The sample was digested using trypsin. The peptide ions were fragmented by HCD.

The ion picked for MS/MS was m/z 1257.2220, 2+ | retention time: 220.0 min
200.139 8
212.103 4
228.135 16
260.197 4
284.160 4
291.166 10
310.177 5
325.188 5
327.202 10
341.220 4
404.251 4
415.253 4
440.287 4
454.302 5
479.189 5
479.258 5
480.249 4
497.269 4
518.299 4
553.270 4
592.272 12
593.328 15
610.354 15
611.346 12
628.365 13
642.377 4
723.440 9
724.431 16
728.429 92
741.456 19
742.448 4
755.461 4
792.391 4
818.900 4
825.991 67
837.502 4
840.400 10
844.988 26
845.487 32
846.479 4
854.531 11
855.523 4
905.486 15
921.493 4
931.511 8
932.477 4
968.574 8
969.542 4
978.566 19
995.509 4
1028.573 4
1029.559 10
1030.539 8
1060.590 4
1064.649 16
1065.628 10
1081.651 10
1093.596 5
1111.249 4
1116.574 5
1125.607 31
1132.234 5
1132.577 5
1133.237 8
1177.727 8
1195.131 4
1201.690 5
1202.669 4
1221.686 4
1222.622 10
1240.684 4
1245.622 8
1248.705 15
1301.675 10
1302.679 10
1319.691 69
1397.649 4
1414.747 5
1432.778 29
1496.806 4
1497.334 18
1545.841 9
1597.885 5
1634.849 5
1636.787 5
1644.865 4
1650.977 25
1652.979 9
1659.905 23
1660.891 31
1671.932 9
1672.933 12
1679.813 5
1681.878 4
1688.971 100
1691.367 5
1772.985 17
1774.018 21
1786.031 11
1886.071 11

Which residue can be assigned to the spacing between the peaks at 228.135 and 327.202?
For a gap of 99.067, the match is valine (V), with residue mass 99.068.

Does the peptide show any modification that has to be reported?
No.

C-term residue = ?
It is lysine (K).

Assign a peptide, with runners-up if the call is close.
  QVVSTLLINIIPEDHIPLNLSGK: almost certain, 99%

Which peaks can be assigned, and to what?
- 200.139: a2
- 228.135: b2
- 291.166: y3
- 310.177: b3-NH3
- 325.188: PLN internal
- 327.202: b3
- 341.220: LIN internal
- 404.251: y4
- 415.253: STLL internal
- 454.302: LLIN internal
- 479.189: PEDH internal
- 497.269: b5-H2O
- 518.299: y5
- 592.272: PEDHI internal
- 610.354: b6-H2O
- 611.346: b6-NH3
- 628.365: b6
- 723.440: b7-H2O
- 724.431: b7-NH3
- 728.429: y7
- 741.456: b7
- 837.502: b8-NH3
- 854.531: b8
- 968.574: b9
- 978.566: y9
- 1064.649: b10-NH3
- 1081.651: b10
- 1093.596: y10
- 1177.727: b11-NH3
- 1222.622: y11
- 1248.705: precursor-NH3^2+
- 1301.675: y12-H2O
- 1302.679: y12-NH3
- 1319.691: y12
- 1414.747: y13-H2O
- 1432.778: y13
- 1545.841: y14
- 1659.905: y15
- 1672.933: b15
- 1772.985: y16
- 1786.031: b16
- 1886.071: y17

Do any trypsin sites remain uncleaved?
None present.

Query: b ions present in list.
b2, b3, b6, b7, b8, b9, b10, b15 and b16.

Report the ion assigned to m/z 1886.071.
You are looking at y17 at m/z 1886.071, which corresponds to the last 17 residues (LINIIPEDHIPLNLSGK), charge 1+.

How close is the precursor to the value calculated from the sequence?
Calculated m/z 1257.2205 implies an error of +1.2 ppm.